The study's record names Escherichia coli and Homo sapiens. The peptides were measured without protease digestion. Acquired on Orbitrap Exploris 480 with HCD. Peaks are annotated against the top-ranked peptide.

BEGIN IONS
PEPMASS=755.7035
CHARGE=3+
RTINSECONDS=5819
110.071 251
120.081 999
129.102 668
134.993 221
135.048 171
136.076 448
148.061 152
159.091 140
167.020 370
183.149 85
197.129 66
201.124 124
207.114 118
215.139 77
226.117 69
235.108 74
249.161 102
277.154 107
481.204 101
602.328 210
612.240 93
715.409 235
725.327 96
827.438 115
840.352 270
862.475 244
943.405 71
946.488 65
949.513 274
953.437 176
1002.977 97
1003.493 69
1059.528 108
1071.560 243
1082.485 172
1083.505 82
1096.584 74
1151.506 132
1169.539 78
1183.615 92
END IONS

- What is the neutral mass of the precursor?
  2264.089 Da. Working: subtract the proton mass 1.00728 from the m/z, then multiply by 3.

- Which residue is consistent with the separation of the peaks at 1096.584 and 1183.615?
  Peak-to-peak difference 87.031; matches serine (S), residue mass 87.032.

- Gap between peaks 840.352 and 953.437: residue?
  For a gap of 113.085, the match is leucine or isoleucine (L/I), with residue mass 113.084.

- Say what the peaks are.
  imm F (120.081), y8 (949.513), b7 (840.352), imm H (110.071), y7 (862.475), y6 (715.409), y5 (602.328), b8 (953.437), b9 (1082.485), y1 (148.061), b10-18 (1151.506), int SF-28 (207.114), y14^2 (827.438), b18^2 (1059.528), b4 (481.204), b17^2 (1002.977), b6 (725.327), b5 (612.240), y10 (1183.615), int SF (235.108), y9 (1096.584)

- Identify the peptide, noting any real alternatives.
  DEVHMLDIESFSFLNRALE
Assignment confidence: 0.99
Other contenders: nothing close